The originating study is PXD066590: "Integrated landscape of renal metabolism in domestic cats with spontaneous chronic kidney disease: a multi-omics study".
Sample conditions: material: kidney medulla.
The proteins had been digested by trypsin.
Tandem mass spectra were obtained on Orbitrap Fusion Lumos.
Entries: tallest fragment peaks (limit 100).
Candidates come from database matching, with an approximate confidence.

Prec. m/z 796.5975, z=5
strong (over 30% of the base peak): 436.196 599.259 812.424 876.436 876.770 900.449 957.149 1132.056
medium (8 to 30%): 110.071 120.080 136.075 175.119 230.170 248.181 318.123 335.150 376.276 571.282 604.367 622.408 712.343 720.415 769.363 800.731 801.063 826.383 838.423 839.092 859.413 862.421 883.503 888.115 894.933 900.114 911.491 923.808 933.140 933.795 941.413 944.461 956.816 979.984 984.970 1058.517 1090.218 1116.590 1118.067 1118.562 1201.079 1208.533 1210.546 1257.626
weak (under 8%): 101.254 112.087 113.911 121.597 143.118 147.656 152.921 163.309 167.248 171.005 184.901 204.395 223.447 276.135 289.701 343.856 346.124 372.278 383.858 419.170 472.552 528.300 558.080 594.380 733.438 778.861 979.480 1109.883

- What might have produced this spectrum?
  RGEEVLQVPMSSTSPDRVFFHLNAVALGDGGLYTC(cam)R
Confidence: 99%
Not ruled out: none

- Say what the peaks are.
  [(110.071, "imm. H"), (112.087, "imm. R-NH3"), (120.080, "imm. F"), (136.075, "imm. Y"), (175.119, "y1"), (318.123, "y2-NH3"), (335.150, "y2"), (419.170, "y3-NH3"), (436.196, "y3"), (571.282, "b5"), (599.259, "y4"), (712.343, "y5"), (769.363, "y6"), (800.731, "b21+++"), (801.063, "b21+++ M+1"), (812.424, "b7"), (826.383, "y7"), (838.423, "b22+++"), (876.436, "b23+++"), (876.770, "b23+++ M+1"), (883.503, "a8"), (900.114, "b24+++"), (900.449, "b24+++ M+1"), (911.491, "b8"), (933.140, "b25+++"), (941.413, "y8"), (956.816, "b26+++"), (957.149, "b26+++ M+1"), (1058.517, "b19++"), (1132.056, "b20++")]

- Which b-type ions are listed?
  b5, b7, b8, b19, b20, b21, b22, b23, b24, b25 and b26.

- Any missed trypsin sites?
  Missed after R1 and R17; count 2.